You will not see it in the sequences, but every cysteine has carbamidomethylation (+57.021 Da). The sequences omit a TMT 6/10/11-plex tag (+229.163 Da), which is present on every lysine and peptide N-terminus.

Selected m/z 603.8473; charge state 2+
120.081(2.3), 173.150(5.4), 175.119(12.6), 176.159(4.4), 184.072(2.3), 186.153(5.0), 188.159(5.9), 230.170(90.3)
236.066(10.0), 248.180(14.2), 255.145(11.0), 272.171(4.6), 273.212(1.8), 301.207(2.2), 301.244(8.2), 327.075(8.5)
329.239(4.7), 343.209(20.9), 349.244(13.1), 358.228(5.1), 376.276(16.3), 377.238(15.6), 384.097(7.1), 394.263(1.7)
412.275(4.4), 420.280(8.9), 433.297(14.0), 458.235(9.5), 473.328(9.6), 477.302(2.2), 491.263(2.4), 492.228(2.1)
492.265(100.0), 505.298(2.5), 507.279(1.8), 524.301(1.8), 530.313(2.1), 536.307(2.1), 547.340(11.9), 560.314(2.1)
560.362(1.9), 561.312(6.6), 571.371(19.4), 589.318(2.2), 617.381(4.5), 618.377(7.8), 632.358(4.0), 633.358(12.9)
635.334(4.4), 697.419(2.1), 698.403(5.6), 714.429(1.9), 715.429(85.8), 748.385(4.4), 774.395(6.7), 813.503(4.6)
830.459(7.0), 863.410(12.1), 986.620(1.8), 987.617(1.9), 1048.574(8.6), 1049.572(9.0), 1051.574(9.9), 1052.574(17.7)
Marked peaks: 120.081 F immonium; 230.170 intact tag; 349.244 a1; 376.276 y1; 377.238 b1; 433.297 y2; 492.265 b2; 530.313 y3-NH3; 547.340 y3; 589.318 b3; 618.377 y4; 698.403 y5-NH3; 715.429 y5; 774.395 b5; 830.459 y6
Candidate peptides:
- FDPANGK (99%)
Molecular formula: C49[13C]8H89N11[15N]2O15
Monoisotopic mass: 1205.6810 Da
Precursor mass error: -0.8 ppm
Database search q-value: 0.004
Protein match: Elongation factor 2 (EEF2, P13639)
Taxon: Homo sapiens
Cleavage: one end was not made by the enzyme
Order not shown by the fragments: none

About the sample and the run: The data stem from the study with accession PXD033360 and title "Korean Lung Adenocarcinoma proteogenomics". Sample species: Homo sapiens. Recorded for this sample: material: lung tissue; clinical group: never-smoker lung adenocarcinoma without EGFR or ALK alteration; extract: tryptic peptides, high-pH reversed-phase fraction, global proteome; fraction: 1. Digestion: trypsin. Recorded with HCD fragmentation (instrument: Q Exactive).